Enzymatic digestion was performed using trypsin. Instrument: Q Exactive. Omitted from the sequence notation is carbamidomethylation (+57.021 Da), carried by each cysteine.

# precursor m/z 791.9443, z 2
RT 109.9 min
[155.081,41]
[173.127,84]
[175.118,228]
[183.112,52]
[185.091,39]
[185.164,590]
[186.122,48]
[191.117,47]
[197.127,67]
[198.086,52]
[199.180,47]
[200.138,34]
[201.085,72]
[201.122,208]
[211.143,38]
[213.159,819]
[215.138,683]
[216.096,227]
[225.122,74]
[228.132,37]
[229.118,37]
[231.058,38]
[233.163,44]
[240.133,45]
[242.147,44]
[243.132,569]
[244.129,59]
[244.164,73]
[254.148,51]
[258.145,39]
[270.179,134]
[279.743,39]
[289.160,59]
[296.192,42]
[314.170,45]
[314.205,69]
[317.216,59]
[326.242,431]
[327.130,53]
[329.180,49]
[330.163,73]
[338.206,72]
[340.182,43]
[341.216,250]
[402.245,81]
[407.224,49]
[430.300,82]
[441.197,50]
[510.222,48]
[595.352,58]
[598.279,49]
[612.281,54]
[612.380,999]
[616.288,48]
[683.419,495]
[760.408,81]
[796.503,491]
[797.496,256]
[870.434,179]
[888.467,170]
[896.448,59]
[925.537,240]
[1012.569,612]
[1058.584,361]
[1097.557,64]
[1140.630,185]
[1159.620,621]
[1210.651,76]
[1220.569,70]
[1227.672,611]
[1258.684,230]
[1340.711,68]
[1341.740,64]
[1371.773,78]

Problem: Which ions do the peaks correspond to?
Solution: y1 +R at 175.118; y2 +N at 289.160; y3 +L at 402.245; y5 +PI at 612.380; y6 +A at 683.419; y7 +L at 796.503; y8 +Q[+0.9840] at 925.537; y9 +S at 1012.569; y10 +Q at 1140.630; y11 +S at 1227.672; b2 +EI at 243.132; y5-NH3 at 595.352; y11-NH3 at 1210.651; b2-H2O at 225.122; b3-H2O at 338.206; a2 at 215.138; internal-IS-CO at 173.127; internal-IS-H2O at 183.112; internal-SQ-H2O at 198.086; internal-LN-CO at 200.138; internal-IS at 201.122; internal-PI at 211.143; internal-SQ at 216.096; internal-LN at 228.132; internal-Q[+0.9840]LA at 314.170; internal-IIS at 314.205; internal-ISQ at 329.180; internal-SQ[+0.9840]L at 330.163; internal-ILN at 341.216

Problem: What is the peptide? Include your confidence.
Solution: EIISQSQ[+0.9840]LAPILNR
ID confidence: 99%

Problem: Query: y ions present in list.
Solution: y1, y2, y3, y5, y6, y7, y8, y9, y10 and y11.

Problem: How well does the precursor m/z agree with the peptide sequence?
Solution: By calculation the m/z is 791.9436, which means an error of +0.9 ppm.

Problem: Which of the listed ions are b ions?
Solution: b2.

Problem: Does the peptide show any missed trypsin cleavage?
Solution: None present.